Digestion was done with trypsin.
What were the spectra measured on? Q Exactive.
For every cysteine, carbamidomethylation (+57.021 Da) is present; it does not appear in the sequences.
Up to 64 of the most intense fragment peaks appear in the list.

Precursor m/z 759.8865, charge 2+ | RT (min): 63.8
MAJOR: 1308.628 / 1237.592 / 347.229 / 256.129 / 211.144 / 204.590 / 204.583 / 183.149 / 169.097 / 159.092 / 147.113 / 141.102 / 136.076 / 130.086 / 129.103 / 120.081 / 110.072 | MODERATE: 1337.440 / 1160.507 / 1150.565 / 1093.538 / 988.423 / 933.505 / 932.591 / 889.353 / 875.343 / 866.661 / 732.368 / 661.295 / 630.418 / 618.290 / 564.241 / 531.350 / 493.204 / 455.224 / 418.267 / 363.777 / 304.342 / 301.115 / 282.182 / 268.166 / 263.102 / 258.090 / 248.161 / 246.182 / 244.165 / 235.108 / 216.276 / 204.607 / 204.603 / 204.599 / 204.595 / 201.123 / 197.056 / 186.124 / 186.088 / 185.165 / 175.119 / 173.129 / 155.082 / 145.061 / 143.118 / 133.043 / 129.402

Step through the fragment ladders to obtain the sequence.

Precursor neutral mass is 1517.758 Da (m/z 759.8865, charge state 2+).

In the y series, reading runs from the C-terminus and begins at water plus a proton (19.018):
y1 147.113: +128.095 = K
y2 246.182: +99.069 = V
y3 347.229: +101.047 = T
y4 418.267: +71.038 = A
y5 531.350: +113.083 = L/I
y6 630.418: +99.068 = V
y(n) 933.505: +303.087 = an unassigned stretch
y(n) 1093.538: +160.033 = C(+57.02)
y(n) 1150.565: +57.027 = G
y(n) 1237.592: +87.027 = S
y(n) 1308.628: +71.036 = A
Delta mass, final y ion to intact peptide (MH+): 210.14 = tentatively L/I + P, order unknown

b ladder, starting at 1.007 for a proton, read from the N-terminus:
b2 211.144: +210.137 = tentatively L/I + P, order unknown
b3 282.182: +71.038 = A
b(n) 889.353: +607.171 = an unassigned stretch
b(n) 988.423: +99.070 = V

Putting the steps together: <gap 210.137>ASGC<gap 303.087>VLATVK. This is not a full sequence. Any L could be I.

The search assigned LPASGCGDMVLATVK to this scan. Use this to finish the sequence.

LP accounts for the 210.137 gap (calc. 210.137).
GDM accounts for the 303.087 gap (calc. 303.089).
Peptide mass: 1517.758 Da (calculated).

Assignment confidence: high, 99%
Ion assignments: y1-18 = 129.103 | a2 = 183.149 | y1 = 147.113 | b2 = 211.144 | y12 = 1237.592 | y13 = 1308.628 | internal PAS = 256.129 | y1-17 = 130.086 | y3 = 347.229 | imm(C(cam)) = 133.043 | y9 = 933.505 | b3 = 282.182 | b10 = 988.423 | y2 = 246.182 | y4 = 418.267 | y5 = 531.350 | b9 = 889.353 | y6 = 630.418 | y10 = 1093.538 | y11 = 1150.565